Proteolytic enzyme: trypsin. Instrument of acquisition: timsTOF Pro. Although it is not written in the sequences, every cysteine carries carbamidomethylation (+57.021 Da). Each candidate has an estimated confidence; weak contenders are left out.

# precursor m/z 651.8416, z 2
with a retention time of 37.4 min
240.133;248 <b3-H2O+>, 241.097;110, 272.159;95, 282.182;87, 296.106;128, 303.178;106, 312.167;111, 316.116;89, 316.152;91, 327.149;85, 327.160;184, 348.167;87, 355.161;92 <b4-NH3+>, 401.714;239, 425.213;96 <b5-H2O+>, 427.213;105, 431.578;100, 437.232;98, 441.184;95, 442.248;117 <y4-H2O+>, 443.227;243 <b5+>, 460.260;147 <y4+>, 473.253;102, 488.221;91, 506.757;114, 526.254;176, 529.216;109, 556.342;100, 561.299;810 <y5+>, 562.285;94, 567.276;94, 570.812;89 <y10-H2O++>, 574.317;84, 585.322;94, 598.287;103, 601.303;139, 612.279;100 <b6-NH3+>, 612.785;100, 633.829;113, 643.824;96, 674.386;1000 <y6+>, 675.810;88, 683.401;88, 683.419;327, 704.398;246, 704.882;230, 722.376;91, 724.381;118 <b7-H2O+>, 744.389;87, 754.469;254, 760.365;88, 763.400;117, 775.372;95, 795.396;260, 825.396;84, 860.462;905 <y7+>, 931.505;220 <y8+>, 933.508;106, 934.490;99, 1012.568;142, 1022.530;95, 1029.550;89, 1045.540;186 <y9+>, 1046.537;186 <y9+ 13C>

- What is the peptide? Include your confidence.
  GSINAWITVEGR
Confidence: confident, 99%
Other candidates: none

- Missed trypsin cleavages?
  No.

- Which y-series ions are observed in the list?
  y4, y5, y6, y7, y8 and y9.